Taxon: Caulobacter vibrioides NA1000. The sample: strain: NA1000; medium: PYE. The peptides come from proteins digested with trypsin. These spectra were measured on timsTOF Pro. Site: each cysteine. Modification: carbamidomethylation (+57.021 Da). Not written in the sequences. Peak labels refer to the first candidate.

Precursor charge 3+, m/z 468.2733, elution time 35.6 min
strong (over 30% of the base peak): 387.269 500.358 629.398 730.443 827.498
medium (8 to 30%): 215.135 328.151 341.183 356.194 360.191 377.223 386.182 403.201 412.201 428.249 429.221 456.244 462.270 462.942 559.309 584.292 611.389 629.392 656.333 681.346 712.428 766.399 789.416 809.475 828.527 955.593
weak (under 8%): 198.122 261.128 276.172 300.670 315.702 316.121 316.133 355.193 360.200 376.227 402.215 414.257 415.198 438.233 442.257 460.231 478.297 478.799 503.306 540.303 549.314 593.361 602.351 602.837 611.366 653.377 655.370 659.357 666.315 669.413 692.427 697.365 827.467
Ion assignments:
387.27 y3+
500.36 y4+
629.40 y5+
730.44 y6+
827.50 y7+
414.26 y7++
955.59 y8+
478.30 y8++
602.35 y10++
611.39 y5-H2O+
712.43 y6-H2O+
809.48 y7-H2O+
593.36 y10-H2O++
656.33 b6-NH3+
462.27 p-H2O+++
276.17 internal FK
328.15 internal PTE
456.24 internal KPTE
478.80 y8++ M+1
Peptide matches:
1. QATFKPTELLVR (confidence 99%)
Mods: none | Calculated mass: 1401.7980 Da | Error: +0.1 ppm | Backbone bonds with an ion: 7 of 11 | Organism: Caulobacter vibrioides | Neutral mass: 1401.798 Da | Residues whose order the peaks leave open: Q1-A2, T3-F4, L10-R12